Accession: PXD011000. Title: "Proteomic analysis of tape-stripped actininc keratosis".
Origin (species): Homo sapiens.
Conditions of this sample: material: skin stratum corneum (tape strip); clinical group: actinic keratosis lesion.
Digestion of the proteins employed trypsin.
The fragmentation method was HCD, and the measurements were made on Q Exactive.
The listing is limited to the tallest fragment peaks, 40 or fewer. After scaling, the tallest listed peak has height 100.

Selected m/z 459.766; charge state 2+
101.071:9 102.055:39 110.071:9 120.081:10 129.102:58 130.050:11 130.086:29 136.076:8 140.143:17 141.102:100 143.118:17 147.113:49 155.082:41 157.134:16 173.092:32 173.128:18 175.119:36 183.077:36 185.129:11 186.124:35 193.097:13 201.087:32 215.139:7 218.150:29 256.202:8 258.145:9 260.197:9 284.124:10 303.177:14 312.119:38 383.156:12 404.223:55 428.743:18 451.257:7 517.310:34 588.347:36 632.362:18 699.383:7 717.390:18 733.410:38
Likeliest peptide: (+57.02)-KTLDSVAK - fair, 75%; or K(+57.02)TLDSVAK - speculative, 15%
Localization is not certain.
From protein: Prelamin-A/C (LMNA, P02545)
Position in protein: 90-97
Protein's organism: Homo sapiens
Measured neutral mass: 917.517 Da
Fragment matches (top candidate): 129.102 = y1-H2O | 147.113 = y1 | 733.410 = y7 | 186.124 = b1 | 218.150 = y2 | 130.086 = y1-NH3 | 632.362 = y6 | 258.145 = b4²⁺ | 451.257 = p-NH3²⁺